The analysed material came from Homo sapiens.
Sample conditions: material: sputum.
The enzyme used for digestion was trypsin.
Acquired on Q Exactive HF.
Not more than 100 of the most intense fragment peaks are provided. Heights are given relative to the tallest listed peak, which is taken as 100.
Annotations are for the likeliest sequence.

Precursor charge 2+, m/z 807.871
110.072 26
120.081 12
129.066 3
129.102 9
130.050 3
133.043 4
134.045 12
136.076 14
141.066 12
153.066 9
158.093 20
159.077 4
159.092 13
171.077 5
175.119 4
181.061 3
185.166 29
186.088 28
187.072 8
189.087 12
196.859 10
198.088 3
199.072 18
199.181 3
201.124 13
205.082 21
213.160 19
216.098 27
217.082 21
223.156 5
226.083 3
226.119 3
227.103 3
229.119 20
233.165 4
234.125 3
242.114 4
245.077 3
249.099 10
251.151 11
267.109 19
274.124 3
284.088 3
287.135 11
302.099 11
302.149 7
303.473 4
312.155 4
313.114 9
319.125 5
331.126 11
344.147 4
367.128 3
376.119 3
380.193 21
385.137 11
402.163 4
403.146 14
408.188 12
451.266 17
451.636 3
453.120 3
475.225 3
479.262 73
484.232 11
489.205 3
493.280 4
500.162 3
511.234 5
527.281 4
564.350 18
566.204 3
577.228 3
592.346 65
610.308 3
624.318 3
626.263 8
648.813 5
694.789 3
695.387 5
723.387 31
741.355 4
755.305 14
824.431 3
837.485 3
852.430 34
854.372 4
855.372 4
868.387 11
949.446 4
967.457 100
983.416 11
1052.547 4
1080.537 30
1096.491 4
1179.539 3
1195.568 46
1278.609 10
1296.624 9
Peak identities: 134.05 is y1 +D | 205.08 is y2 +A | 319.13 is y3 +N | 213.16 is b2 +VI | 479.26 is b4 +EH | 592.35 is b5 +I | 723.39 is b6 +M | 852.43 is b7 +E | 967.46 is b8 +D | 484.23 is b8(2+) | 1080.54 is b9 +L | 1195.57 is b10 +D | 1296.62 is b11 +T | 648.81 is b11(2+) | 741.36 is b13(2+) +NA | 187.07 is y2-H2O | 302.10 is y3-NH3 | 402.16 is y4-H2O | 403.15 is y4-NH3 | 949.45 is b8-H2O | 475.23 is b8-H2O(2+) | 1278.61 is b11-H2O | 185.17 is a2 | 451.27 is a4 | 564.35 is a5 | 824.43 is a7 | 1052.55 is a9 | 158.09 is internal NA-CO | 186.09 is internal NA | 189.09 is internal DT-CO | 198.09 is internal TN-H2O | 199.07 is internal DT-H2O | 201.12 is internal DL-CO | 216.10 is internal TN | 217.08 is internal DT | 223.16 is internal HI-CO | 229.12 is internal DL | 245.08 is internal ED | 249.10 is internal EH-H2O | 251.15 is internal HI | 267.11 is internal EH | 287.14 is internal TNA | 313.11 is internal DTN-H2O | 331.13 is internal DTN | 344.15 is internal DLD | 376.12 is internal MED | 380.19 is internal IEH | 489.21 is internal IMED | 493.28 is internal IEHI | 511.23 is internal EHIM | 110.07 is imm. H
Assignment: VIEHIMEDLDTNAD, probability 0.99
PTMs: none; Elemental formula: C67H107N17O27S; Calculated monoisotopic mass: 1613.7243 Da; Matched intensity: 77%; Bond coverage: 11 of 13; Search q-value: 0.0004; Protein's organism: Homo sapiens; Cleavage: one end was not made by the enzyme; Order taken from the database: V1-I2, E3-H4